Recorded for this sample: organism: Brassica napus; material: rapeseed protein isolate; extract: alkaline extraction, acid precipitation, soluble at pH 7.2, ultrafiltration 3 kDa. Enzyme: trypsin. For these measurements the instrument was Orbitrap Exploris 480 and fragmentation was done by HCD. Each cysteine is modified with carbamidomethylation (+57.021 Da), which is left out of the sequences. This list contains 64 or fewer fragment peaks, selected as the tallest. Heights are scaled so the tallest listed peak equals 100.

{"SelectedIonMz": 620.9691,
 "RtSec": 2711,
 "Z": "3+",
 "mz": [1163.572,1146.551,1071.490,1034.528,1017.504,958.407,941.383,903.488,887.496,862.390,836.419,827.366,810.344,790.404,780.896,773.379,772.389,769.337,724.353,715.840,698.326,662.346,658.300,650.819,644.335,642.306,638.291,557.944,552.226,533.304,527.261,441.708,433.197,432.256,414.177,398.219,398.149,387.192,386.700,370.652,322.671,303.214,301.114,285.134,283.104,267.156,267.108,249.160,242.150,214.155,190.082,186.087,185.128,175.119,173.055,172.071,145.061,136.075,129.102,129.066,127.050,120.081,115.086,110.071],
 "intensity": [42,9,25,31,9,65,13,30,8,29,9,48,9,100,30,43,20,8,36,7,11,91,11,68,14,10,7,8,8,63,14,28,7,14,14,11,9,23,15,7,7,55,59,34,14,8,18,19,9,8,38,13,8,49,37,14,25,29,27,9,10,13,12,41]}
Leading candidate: DGQLFHEMIQETEKR (high)
Modifications: none
Formula: C79H125N23O27S
Calculated monoisotopic mass: 1859.8836 Da
Error: +1.0 ppm
Explained intensity: 82%
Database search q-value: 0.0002
Fragment matches:
y1: 175.119
y2: 303.214
y3: 432.256
y4: 533.304
y4^2+: 267.156
y5: 662.346
y6: 790.404
y7: 903.488
y8: 1034.528
y9: 1163.572
y10^2+: 650.819
y11^2+: 724.353
y12^2+: 780.896
b2: 173.055
b3: 301.114
b6: 698.326
b7: 827.366
b8: 958.407
b9: 1071.490
y5-H2O: 644.335
y5-H2O^2+: 322.671
y6-H2O: 772.389
y6-NH3: 773.379
y6-H2O^2+: 386.700
y6-NH3^2+: 387.192
y8-NH3: 1017.504
y9-NH3: 1146.551
y10-NH3^2+: 642.306
y11-NH3^2+: 715.840
y13-NH3^2+: 836.419
b3-H2O: 283.104
b7-NH3: 810.344
b8-NH3: 941.383
a2: 145.061
int. GQ: 186.087
int. QL-CO: 214.155
int. QL: 242.150
int. HE: 267.108
int. FH: 285.134
int. HEM: 398.149
int. LFH: 398.219
int. FHE: 414.177
int. LFHE: 527.261
H immonium: 110.071
F immonium: 120.081